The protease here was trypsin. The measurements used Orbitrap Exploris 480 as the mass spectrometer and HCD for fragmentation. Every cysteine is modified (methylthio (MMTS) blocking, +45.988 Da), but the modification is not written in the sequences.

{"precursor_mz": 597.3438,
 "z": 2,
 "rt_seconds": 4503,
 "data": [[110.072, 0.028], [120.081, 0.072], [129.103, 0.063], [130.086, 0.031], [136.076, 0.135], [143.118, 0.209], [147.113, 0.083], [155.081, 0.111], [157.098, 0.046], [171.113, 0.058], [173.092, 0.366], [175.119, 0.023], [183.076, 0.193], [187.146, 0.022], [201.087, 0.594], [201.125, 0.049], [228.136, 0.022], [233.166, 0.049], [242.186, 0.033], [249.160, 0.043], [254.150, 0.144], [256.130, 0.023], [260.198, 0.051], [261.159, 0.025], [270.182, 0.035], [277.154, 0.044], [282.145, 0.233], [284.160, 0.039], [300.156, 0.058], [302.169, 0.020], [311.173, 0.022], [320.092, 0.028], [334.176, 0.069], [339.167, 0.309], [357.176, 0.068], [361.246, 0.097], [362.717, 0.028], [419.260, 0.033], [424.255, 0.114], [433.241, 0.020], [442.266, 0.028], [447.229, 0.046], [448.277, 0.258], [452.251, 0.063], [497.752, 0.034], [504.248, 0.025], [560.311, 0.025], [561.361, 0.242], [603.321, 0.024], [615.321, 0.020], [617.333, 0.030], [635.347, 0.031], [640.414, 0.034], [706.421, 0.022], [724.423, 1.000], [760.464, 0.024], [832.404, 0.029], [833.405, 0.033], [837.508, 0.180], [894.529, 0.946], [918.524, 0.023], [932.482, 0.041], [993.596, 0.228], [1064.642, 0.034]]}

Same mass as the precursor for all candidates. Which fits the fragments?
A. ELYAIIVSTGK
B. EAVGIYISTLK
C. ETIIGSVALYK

Select B (EAVGIYISTLK). Matches among the b and y ions: 2 for A, 15 for B and 2 for C.

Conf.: 99%
Annotated peaks: 129.103 is y1-H2O | 130.086 is y1-NH3 | 136.076 is Imm-Y | 143.118 is int AV-CO | 147.113 is y1 | 157.098 is int VG | 171.113 is int AV | 173.092 is a2 | 183.076 is b2-H2O | 201.087 is b2 | 201.125 is int IS | 228.136 is int AVG | 242.186 is y2-H2O | 249.160 is int IY-CO | 260.198 is y2 | 270.182 is int VGI | 277.154 is int IY | 282.145 is b3-H2O | 284.160 is int IST-H2O | 300.156 is b3 | 302.169 is int IST | 334.176 is int GIY | 339.167 is b4-H2O | 357.176 is b4 | 361.246 is y3 | 362.717 is y6^2+ | 419.260 is y7^2+ | 433.241 is int VGIY | 448.277 is y4 | 452.251 is b5-H2O | 561.361 is y5 | 615.321 is b6-H2O | 706.421 is y6-H2O | 724.423 is y6 | 837.508 is y7 | 894.529 is y8 | 993.596 is y9 | 1064.642 is y10